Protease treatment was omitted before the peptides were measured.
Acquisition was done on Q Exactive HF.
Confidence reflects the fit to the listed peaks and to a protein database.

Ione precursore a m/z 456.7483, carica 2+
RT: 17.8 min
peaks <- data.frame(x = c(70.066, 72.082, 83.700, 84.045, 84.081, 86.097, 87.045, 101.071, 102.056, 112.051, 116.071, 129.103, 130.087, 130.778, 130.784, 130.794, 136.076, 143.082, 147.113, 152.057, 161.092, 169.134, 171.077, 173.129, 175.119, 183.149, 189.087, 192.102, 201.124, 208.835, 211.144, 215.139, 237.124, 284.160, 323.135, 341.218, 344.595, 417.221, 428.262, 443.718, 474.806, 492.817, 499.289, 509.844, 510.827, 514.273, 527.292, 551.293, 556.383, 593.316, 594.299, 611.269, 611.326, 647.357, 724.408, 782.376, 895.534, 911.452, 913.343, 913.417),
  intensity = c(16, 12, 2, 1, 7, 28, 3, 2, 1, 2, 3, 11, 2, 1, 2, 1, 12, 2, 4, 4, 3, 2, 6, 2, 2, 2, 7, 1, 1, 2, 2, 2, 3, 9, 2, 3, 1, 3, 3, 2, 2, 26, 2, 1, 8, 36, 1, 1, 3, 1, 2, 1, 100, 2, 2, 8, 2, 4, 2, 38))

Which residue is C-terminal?
Arginine (R)

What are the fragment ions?
70.066	P immonium
86.097	L/I immonium
161.092	a2
171.077	b2-H2O
175.119	y1
183.149	LP-CO internal
189.087	b2
211.144	LP internal
215.139	TL internal
284.160	b3-H2O
417.221	y4
514.273	y5
594.299	y6-NH3
611.326	y6
724.408	y7

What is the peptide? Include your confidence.
STLPPGNAR 99%

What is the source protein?
Negative regulator of P-body association (NBDY, A0A0U1RRE5), residues 11 to 19.